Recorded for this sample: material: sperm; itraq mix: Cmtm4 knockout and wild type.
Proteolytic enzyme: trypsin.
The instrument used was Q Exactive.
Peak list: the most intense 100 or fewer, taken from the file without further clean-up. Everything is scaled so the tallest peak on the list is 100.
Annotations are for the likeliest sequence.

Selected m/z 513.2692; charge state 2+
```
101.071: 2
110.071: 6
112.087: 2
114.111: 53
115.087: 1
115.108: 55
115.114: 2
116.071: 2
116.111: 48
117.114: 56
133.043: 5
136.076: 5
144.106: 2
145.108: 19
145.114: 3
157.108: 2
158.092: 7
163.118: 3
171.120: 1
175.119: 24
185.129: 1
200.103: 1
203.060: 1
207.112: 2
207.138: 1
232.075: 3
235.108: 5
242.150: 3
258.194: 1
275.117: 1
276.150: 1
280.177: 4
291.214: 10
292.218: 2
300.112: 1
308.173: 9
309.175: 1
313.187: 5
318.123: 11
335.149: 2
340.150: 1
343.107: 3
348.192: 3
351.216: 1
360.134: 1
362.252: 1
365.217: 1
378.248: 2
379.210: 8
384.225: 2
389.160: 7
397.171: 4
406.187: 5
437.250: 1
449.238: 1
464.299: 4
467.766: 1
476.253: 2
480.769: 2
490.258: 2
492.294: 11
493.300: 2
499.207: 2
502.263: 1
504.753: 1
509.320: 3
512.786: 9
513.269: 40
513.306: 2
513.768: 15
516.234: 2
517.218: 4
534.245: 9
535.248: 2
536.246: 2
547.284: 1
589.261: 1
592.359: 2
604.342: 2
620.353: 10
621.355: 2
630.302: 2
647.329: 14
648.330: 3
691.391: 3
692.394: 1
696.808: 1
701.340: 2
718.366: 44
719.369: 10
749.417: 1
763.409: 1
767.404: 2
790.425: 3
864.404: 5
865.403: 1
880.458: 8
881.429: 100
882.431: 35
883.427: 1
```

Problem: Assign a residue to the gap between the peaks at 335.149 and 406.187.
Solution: Peak-to-peak difference 71.038; matches alanine (A), residue mass 71.037.

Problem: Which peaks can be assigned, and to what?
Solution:
y1 +R	175.119
y2 +C(cam)	335.149
y3 +A	406.187
y4 +Q	534.245
y5 +L	647.329
y6 +A	718.366
b1 +(itraq4)-Y	308.173
b2 +A	379.210
b3 +L	492.294
b4 +Q	620.353
b5 +A	691.391
y1-H2O	157.108
y1-NH3	158.092
y2-NH3	318.123
y3-NH3	389.160
y4-H2O	516.234
y4-NH3	517.218
y5-NH3	630.302
y6-NH3	701.340
a1	280.177
a2	351.216
a3	464.299
a4	592.359
precursor-NH3++	504.753
precursor++	513.269
int. AL	185.129
int. QA	200.103
int. AC(cam)	232.075
int. LQ	242.150
int. ALQ	313.187
int. QAC(cam)	360.134
int. ALQA	384.225
immonium Q	101.071
immonium R-NH3	112.087
immonium C(cam)	133.043
immonium Y	136.076
cleaved tag	145.108
tag reporter	114.111
tag reporter	115.108
tag reporter	115.114
tag reporter	116.111
tag reporter	117.114
b1 isotope	309.175
b3 isotope	493.300
precursor++ isotope	513.768
y4 isotope	535.248
b4 isotope	621.355
y5 isotope	648.330
b5 isotope	692.394
y6 isotope	719.369

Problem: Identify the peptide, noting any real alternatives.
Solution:
#1 (itraq4)-YALQAC(cam)R (very strong, 99%)

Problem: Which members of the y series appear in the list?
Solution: y1, y2, y3, y4, y5 and y6.

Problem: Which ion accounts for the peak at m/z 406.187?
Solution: Ion y3 is the peak at m/z 406.187: the last 3 residues (ACR), charge 1+.

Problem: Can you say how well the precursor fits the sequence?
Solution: Since the calculated m/z is 513.2696, the error works out to -0.7 ppm.

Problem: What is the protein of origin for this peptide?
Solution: Macrophage mannose receptor 1 (Mrc1, Q61830), residues 386 to 392.